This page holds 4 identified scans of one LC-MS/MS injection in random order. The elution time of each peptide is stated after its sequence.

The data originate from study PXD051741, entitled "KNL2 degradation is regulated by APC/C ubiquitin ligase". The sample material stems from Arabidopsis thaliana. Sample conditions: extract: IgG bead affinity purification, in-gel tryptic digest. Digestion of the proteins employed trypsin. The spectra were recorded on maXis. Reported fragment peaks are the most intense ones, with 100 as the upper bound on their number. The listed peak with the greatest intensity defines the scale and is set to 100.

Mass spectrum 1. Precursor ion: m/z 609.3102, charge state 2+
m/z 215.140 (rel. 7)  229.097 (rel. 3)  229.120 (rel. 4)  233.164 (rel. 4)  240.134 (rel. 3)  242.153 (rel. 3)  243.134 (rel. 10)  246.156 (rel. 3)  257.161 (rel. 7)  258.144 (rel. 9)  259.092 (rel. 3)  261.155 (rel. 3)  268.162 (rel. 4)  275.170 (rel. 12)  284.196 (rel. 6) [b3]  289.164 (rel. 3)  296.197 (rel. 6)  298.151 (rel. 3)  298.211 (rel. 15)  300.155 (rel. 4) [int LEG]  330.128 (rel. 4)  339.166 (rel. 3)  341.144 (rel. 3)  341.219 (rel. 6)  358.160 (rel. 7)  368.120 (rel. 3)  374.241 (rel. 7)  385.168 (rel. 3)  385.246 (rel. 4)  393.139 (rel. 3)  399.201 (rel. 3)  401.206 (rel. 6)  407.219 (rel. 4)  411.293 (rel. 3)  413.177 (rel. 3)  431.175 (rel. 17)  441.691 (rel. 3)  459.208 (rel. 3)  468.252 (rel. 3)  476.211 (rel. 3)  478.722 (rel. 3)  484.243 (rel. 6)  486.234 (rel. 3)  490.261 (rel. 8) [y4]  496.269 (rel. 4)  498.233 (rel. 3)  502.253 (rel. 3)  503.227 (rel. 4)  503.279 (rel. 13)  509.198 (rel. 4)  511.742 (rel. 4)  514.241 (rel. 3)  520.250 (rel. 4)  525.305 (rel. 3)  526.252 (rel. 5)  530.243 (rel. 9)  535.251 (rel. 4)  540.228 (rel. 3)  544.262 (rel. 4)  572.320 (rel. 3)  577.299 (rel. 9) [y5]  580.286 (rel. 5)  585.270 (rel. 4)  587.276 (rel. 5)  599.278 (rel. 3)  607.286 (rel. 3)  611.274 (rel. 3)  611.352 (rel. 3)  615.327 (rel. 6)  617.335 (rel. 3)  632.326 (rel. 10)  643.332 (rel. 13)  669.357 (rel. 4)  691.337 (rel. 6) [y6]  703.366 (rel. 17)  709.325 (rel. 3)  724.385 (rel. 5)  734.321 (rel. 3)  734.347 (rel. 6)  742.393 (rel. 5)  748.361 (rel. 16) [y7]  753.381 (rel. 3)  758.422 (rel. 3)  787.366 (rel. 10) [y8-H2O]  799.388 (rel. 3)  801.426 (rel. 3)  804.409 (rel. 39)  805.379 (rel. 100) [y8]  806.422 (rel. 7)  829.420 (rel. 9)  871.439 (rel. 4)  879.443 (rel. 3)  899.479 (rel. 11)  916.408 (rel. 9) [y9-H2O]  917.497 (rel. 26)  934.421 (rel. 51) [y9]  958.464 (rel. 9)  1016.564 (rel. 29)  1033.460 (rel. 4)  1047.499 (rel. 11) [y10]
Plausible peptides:
- GLLEGGNSSLDR, 99%
Likely interfering peptide: VVVLTAEEVQK, 2+, precursor 607.85. Ions: y2 275.170, b3 298.211, y3 374.241, b4 411.293, y4 503.279, y5 632.326, y6 703.366, y7 804.409, y8 917.497, y9 1016.564
RT: 32.9 min

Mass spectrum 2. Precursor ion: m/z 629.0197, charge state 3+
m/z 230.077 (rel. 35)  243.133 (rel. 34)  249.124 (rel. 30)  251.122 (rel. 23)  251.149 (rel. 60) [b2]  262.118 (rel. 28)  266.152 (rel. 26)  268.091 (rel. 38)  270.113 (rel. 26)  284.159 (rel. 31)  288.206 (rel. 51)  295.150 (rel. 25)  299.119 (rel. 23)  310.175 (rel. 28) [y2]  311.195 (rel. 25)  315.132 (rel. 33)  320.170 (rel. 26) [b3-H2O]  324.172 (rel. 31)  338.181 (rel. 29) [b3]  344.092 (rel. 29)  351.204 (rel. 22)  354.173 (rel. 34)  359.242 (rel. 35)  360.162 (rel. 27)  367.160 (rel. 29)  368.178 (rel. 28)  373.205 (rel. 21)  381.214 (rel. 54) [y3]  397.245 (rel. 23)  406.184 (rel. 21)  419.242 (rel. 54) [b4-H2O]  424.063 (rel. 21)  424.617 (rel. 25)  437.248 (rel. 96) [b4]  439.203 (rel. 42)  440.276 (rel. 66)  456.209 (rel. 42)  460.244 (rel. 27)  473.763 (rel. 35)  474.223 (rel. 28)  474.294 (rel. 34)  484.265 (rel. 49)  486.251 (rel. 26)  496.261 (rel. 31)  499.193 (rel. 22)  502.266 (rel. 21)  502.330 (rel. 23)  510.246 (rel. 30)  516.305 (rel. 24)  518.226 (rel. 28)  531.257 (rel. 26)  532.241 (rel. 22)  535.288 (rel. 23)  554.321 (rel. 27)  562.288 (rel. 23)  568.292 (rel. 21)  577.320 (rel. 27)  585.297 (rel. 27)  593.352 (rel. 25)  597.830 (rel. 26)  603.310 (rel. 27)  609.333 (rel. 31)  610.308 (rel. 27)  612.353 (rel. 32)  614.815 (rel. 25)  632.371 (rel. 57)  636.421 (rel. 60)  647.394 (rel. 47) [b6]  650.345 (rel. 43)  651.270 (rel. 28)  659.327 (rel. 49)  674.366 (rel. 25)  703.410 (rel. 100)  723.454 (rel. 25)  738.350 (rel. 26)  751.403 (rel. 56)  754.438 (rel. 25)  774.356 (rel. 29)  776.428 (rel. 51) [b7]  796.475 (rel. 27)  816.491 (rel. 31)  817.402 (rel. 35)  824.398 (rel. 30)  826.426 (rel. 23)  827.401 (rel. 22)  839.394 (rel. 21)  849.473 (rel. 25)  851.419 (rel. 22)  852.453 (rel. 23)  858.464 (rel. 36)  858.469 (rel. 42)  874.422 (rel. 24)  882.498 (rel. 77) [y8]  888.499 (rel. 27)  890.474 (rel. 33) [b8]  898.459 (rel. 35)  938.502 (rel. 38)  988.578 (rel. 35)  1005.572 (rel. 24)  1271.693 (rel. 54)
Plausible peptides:
- HLSVPLENLSSTLIAYK, 99%
Likely interfering peptide: LTPSVLPDATAIAESLKR, 3+, precursor 628.03. Ions: y5 632.371, y6 703.410, y7 816.491, y9 988.578, y12 1271.693
RT: 55.1 min

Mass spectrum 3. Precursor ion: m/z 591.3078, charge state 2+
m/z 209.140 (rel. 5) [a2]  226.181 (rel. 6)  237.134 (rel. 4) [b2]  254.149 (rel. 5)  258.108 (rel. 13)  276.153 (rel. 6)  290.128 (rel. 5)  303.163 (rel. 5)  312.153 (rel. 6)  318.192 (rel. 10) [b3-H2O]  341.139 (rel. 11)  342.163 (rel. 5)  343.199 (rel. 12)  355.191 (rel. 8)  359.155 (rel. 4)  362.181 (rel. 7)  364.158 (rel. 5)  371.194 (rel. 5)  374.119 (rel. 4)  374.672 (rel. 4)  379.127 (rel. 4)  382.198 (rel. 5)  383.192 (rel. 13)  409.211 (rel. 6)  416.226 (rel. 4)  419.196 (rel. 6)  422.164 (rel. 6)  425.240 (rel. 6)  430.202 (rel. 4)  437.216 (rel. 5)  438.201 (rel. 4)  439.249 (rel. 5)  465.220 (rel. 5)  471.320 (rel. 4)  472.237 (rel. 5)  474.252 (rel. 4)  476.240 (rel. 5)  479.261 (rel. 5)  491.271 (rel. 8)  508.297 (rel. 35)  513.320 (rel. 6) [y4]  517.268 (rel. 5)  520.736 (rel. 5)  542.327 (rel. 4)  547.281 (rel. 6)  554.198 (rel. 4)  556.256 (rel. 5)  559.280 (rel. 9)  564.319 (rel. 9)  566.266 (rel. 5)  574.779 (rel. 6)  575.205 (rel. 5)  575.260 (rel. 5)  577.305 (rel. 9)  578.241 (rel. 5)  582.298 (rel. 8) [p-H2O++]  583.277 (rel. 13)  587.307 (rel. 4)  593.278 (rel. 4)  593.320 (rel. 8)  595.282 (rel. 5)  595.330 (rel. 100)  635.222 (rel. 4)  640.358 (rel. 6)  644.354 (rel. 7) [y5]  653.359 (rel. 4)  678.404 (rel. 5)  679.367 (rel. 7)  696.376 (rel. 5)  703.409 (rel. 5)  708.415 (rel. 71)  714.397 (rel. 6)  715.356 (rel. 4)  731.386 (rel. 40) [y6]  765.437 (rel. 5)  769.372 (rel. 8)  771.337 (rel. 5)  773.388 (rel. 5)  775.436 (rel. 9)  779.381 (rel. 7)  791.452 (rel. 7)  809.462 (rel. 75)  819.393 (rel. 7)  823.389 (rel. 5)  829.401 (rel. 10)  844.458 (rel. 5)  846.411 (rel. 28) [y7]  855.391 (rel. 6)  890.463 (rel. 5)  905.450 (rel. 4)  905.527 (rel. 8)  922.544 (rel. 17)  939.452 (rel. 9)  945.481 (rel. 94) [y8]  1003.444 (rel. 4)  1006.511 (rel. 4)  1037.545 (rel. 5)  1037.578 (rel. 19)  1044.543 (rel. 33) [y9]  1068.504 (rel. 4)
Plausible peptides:
- HVVDSMLQPR, 99%
Likely interfering peptide: AADLTISPVHR, 2+, precursor 590.33. Ions: b3 258.108, b4 371.194, b5 472.237, y4 508.297, y5 595.330, y6 708.415, y7 809.462, y8 922.544, y9 1037.578
RT: 27.1 min

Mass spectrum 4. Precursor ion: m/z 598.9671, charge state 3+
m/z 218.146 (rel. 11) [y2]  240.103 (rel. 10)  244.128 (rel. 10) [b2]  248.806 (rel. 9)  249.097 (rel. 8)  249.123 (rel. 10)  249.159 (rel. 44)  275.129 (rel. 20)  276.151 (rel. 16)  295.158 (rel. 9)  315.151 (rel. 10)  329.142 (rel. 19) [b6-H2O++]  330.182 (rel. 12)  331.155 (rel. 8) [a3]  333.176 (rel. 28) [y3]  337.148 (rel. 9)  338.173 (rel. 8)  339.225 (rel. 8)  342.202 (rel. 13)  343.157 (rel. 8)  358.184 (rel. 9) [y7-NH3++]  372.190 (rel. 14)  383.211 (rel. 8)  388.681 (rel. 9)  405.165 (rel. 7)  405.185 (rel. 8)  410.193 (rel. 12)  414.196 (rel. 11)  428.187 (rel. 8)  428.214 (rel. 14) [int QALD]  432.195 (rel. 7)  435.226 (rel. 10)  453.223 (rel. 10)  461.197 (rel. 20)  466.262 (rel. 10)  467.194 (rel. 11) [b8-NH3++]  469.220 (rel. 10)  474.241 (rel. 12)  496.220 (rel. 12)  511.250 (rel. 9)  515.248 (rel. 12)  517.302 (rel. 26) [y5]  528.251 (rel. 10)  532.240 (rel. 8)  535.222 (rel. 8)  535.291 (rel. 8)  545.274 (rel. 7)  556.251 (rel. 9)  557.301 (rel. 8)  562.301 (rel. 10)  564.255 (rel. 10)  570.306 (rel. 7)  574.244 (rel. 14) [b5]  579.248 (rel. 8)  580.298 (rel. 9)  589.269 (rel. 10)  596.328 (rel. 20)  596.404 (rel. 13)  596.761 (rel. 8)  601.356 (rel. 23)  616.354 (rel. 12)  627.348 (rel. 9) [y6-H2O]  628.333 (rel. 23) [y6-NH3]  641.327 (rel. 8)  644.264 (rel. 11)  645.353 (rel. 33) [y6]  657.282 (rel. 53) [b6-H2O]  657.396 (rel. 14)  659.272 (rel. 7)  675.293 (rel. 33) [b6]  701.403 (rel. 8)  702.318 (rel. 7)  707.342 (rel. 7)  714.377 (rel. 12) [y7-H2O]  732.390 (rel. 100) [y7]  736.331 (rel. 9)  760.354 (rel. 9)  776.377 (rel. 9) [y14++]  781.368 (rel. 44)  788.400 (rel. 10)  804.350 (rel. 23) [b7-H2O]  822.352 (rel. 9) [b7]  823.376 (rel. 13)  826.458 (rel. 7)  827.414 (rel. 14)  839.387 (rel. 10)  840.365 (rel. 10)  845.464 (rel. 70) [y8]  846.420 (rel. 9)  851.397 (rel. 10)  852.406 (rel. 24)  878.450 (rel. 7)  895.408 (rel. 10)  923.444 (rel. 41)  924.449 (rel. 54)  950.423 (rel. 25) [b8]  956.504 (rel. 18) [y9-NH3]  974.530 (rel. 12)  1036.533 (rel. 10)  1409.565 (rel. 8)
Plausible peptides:
- DKDSQTFQLSQALDAK, 99%
RT: 42.0 min